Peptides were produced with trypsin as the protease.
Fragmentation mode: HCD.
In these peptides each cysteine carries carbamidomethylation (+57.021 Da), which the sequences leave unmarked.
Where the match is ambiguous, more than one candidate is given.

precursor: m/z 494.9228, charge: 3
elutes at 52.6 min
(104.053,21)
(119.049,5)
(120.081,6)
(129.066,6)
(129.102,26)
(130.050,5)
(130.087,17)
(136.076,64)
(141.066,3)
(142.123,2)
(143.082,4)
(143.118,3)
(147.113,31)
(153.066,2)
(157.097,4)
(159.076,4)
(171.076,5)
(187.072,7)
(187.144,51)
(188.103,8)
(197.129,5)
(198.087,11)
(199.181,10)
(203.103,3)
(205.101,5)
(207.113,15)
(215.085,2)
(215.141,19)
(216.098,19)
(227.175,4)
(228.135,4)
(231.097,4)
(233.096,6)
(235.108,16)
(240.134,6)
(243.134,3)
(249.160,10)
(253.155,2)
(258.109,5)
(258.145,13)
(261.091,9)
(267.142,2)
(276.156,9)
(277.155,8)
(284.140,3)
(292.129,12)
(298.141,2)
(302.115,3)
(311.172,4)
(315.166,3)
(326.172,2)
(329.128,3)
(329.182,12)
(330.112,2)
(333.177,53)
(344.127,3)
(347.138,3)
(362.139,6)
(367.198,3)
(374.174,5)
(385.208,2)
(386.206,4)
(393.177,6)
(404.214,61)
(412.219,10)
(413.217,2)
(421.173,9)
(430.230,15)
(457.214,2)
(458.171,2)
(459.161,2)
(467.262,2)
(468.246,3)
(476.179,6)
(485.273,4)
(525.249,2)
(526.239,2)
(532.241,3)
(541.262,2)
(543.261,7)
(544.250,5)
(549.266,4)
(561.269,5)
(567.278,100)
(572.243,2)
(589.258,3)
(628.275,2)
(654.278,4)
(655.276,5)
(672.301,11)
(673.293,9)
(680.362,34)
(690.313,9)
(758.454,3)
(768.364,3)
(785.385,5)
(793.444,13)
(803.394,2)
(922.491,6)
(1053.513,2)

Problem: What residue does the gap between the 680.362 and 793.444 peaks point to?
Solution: Delta = 113.082; match: leucine or isoleucine (L/I) (residue mass 113.084).

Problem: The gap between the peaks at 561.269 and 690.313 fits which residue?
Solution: The gap comes to 129.044. The residue that fits is glutamate (E), residue mass 129.043.

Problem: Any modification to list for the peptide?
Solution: No, there is none to report.

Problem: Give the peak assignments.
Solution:
147.113,y1
276.156,y2
333.177,y3
404.214,y4
567.278,y5
284.140,y5^2+
680.362,y6
793.444,y7
922.491,y8
215.141,b2
329.182,b3
430.230,b4
561.269,b5
690.313,b6
803.394,b7
129.102,y1-H2O
130.087,y1-NH3
258.145,y2-H2O
315.166,y3-H2O
386.206,y4-H2O
549.266,y5-H2O
197.129,b2-H2O
311.172,b3-H2O
412.219,b4-H2O
543.261,b5-H2O
672.301,b6-H2O
673.293,b6-NH3
785.385,b7-H2O
187.144,a2
129.066,int. AG
159.076,int. GE-CO
187.072,int. GE
188.103,int. NT-CO
198.087,int. NT-H2O
199.181,int. LI-CO
205.101,int. TM-CO
207.113,int. YA-CO
215.085,int. TM-H2O
216.098,int. NT
227.175,int. LI
228.135,int. LN
233.096,int. TM
235.108,int. YA
243.134,int. EL
249.160,int. IY-CO
258.109,int. AGE
261.091,int. ME
277.155,int. IY
292.129,int. YAG
329.128,int. NTM-H2O
344.127,int. TME-H2O
347.138,int. NTM
362.139,int. TME
374.174,int. MEL
421.173,int. YAGE
476.179,int. NTME
104.053,imm M
136.076,imm Y

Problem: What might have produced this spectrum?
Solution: TLNTMELIYAGEK (99%)

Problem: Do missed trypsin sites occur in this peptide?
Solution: Missed sites: 0.

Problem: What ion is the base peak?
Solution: m/z 567.278 is y5: the last 5 residues (YAGEK), charge 1+.

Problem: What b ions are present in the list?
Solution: b2, b3, b4, b5, b6 and b7.

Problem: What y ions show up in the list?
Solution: y1, y2, y3, y4, y5, y6, y7 and y8.